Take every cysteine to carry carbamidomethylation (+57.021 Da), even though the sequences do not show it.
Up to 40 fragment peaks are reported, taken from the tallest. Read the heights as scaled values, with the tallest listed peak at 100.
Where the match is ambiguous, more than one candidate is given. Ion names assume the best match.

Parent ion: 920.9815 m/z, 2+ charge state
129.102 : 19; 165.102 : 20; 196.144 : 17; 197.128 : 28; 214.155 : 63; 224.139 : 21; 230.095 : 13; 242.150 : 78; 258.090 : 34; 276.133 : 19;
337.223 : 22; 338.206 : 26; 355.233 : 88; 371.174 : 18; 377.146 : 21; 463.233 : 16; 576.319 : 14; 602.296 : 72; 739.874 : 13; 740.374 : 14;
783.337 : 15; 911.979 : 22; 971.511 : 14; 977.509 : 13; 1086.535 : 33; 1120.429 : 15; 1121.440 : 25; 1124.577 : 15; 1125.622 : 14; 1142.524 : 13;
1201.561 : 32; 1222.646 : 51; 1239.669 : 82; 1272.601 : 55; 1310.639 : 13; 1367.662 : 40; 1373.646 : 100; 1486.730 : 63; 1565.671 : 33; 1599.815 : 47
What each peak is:
214.155	a2
224.139	b2-H2O
230.095	int. PC-CO
242.150	b2
258.090	int. PC
337.223	b3-H2O
338.206	b3-NH3
355.233	b3
371.174	int. PCI
602.296	y6
739.874	b13-H2O^2+
740.374	b13-H2O^2+ isotope
911.979	parent-H2O^2+
971.511	y9
1086.535	y10
1125.622	b10
1201.561	y11
1222.646	b11-NH3
1239.669	b11
1272.601	y12
1373.646	y13
1486.730	y14
1599.815	y15
Proposed sequence: QLLLTADDRVNPCIGGV (confidence 99%)
Modifications: only the fixed ones
Molecular formula: C78H133N23O26S
Matched intensity: 74%
Bonds covered: 9 of 16
Protein match: Fructose-bisphosphate aldolase A (ALDOA, P04075)
Measured neutral mass: 1839.948 Da

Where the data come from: Species of origin: Homo sapiens. Conditions of this sample: material: lung tissue; clinical group: lung adenocarcinoma tumor; method: nanoLC-MS/MS, Q Exactive Plus, data-dependent, label-free. Fragmentation | HCD.